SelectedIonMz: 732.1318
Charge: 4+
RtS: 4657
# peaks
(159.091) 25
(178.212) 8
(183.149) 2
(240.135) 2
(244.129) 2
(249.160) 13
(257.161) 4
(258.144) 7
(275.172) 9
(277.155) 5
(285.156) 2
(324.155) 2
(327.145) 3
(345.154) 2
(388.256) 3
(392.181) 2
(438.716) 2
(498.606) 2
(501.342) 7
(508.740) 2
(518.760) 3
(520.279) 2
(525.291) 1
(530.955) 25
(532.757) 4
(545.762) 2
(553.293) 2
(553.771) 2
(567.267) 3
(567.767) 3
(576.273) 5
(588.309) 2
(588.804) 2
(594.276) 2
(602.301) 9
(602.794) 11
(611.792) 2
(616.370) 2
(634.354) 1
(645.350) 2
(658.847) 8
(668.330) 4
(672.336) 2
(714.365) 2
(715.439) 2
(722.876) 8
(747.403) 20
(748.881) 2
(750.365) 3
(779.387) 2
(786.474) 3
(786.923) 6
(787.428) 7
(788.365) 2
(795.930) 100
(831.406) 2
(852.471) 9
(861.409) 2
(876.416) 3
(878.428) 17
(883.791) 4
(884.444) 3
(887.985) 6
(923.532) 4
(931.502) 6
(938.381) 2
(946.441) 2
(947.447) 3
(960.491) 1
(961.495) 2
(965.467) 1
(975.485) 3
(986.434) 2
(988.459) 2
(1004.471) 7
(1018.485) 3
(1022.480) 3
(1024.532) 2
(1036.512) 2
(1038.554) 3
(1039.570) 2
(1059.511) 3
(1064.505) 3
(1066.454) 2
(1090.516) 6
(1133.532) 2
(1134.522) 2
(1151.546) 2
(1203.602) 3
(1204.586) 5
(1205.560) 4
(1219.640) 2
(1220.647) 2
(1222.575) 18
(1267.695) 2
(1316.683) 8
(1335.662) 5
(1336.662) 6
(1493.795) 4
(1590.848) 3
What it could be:
1. YLDKTEQWSALPPETKDHAVDLIQK | secure, 99%
Modified residues: none
Molecular formula: C132H205N33O42
Monoisotopic mass: 2924.4920 Da
Precursor error: +2.1 ppm
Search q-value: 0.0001
Measured neutral mass: 2924.498 Da
Ions assigned:
- 159.09: imm(W)
- 244.13: int(DK)
- 249.16: a2
- 257.16: y2-H2O
- 258.14: y2-NH3
- 275.17: y2
- 277.16: b2
- 324.16: int(PPE)
- 327.15: int(WSA-H2O)
- 345.15: int(WSA)
- 388.26: y3
- 392.18: b3
- 498.61: y13+++
- 501.34: y4
- 520.28: b4
- 530.96: y14+++
- 532.76: b8++
- 567.27: b9-H2O++
- 567.77: b9-NH3++
- 576.27: b9++
- 602.79: b10-H2O++
- 611.79: b10++
- 616.37: y5
- 634.35: y11++
- 668.33: b11++
- 715.44: y6
- 747.40: y13++
- 750.37: b6
- 786.47: y7
- 786.92: y14-H2O++
- 787.43: y14-H2O++ M+1
- 795.93: y14++
- 852.47: y15++
- 861.41: b7-NH3
- 878.43: b7
- 883.79: y23+++
- 884.44: b23+++
- 887.99: y16++
- 923.53: y8
- 931.50: y17++
- 1036.51: a8
- 1038.55: y9
- 1064.51: b8
- 1133.53: b9-H2O
- 1134.52: b9-NH3
- 1151.55: b9
- 1205.56: b10-NH3
- 1222.58: b10
- 1267.70: y11
- 1316.68: y23-NH3++
- 1335.66: b11
- 1336.66: b11 M+1
- 1493.80: y13
- 1590.85: y14

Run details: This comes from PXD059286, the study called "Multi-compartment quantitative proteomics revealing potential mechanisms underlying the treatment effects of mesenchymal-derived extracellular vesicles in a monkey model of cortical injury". Taxon: Macaca mulatta. The sample: material: depleted plasma; health: cortical injury of primary motor cortex; time: 14 days after injury (before second infusion). The enzyme used for digestion was trypsin. Precursors were fragmented using HCD; instrument: Orbitrap Fusion Lumos.